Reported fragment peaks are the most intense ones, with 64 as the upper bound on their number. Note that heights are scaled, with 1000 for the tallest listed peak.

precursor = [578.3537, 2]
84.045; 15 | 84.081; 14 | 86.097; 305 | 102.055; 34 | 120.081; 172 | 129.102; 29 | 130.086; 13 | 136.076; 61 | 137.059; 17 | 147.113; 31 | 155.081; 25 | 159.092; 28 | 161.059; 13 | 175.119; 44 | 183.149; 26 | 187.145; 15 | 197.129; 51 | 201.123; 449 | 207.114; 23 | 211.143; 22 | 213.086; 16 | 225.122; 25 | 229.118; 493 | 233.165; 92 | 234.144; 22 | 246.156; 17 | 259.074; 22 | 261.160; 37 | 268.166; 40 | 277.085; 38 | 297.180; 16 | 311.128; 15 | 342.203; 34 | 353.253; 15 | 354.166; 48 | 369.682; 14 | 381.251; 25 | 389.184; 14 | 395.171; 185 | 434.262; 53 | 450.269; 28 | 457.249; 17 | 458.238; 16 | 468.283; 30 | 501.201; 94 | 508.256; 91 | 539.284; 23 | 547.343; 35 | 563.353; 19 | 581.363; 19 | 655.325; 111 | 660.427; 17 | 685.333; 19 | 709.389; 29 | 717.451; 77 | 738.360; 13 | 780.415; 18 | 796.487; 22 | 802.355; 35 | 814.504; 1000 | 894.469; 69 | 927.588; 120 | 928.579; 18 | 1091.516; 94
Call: DILPGLLSLSK
Certainty: very high, 99%
Molecular formula: C53H94N12O16 | Theoretical neutral mass: 1154.6911 Da | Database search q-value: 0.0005
Identified fragments: 84.08 = imm. K-NH3, 86.10 = imm. L/I, 129.10 = y1-H2O, 130.09 = y1-NH3, 147.11 = y1, 155.08 = int PG, 183.15 = int LP-CO, 201.12 = a2, 211.14 = int LP, 229.12 = b2, 234.14 = y2, 268.17 = int LPG, 342.20 = b3, 381.25 = int ILPG, 434.26 = y4, 468.28 = int PGLLS, 547.34 = y5, 581.36 = int PGLLSL, 660.43 = y6, 717.45 = y7, 796.49 = y8-H2O, 814.50 = y8, 927.59 = y9

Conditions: Species: Arabidopsis thaliana. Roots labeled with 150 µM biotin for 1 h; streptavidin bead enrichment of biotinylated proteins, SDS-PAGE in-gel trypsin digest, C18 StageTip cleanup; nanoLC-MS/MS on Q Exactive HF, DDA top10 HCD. Conditions of this sample: strain: Col-0; material: root; treatment: biotin 150 µM, 1 h; extract: streptavidin pull-down of biotinylated proteins. Digest: trypsin. The measurements were made on Q Exactive HF. Peaks come from MaxQuant's processed lists, in which most multiply charged fragments are given as 1+.